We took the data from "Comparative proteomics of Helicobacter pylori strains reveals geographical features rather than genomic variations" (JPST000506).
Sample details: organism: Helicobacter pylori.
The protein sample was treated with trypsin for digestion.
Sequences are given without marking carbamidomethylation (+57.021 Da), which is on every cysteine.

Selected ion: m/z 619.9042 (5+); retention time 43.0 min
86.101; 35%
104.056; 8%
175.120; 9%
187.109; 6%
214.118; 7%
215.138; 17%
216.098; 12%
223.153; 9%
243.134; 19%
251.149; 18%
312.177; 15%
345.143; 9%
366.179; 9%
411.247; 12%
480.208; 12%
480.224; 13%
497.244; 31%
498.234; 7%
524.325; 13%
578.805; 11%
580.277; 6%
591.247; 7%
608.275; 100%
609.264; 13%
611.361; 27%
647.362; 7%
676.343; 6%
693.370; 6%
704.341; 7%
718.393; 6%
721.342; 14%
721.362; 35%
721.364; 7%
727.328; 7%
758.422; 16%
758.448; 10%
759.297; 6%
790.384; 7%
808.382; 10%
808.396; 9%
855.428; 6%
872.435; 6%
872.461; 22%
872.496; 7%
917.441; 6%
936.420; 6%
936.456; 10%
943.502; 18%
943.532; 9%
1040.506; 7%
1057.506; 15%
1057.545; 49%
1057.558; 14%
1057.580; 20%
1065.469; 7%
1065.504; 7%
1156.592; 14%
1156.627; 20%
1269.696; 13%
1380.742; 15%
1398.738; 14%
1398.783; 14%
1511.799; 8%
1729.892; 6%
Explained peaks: 175.120 -> y1, 187.109 -> internal SV, 214.118 -> internal VN, 215.138 -> internal IE-CO, 216.098 -> internal SQ, 223.153 -> a2, 243.134 -> internal IE, 251.149 -> b2, 312.177 -> y2, 366.179 -> b3, 411.247 -> y3, 480.224 -> b4, 524.325 -> y4, 578.805 -> y10(2+), 591.247 -> b5-NH3, 608.275 -> b5, 611.361 -> y5, 693.370 -> a6, 704.341 -> b6-NH3, 721.362 -> b6, 727.328 -> b13(2+), 758.422 -> y6, 790.384 -> b7-H2O, 808.396 -> b7, 872.461 -> y7, 936.456 -> b8, 943.502 -> y8, 1057.558 -> y9, 1065.504 -> b9, 1156.627 -> y10, 1269.696 -> y11, 1380.742 -> y12-H2O, 1398.738 -> y12, 1729.892 -> y15
Call: HIDNQISQESVDSMIEIVNANFSLVHR
P(correct): 99%
Molecular formula: C132H211N39O45S; Theoretical neutral mass: 3094.5142 Da; Mass error: -9.5 ppm; Share of listed intensity explained: 60%; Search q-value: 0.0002; Residues whose order the peaks leave open: H1-I2, S10-D12, M14-I15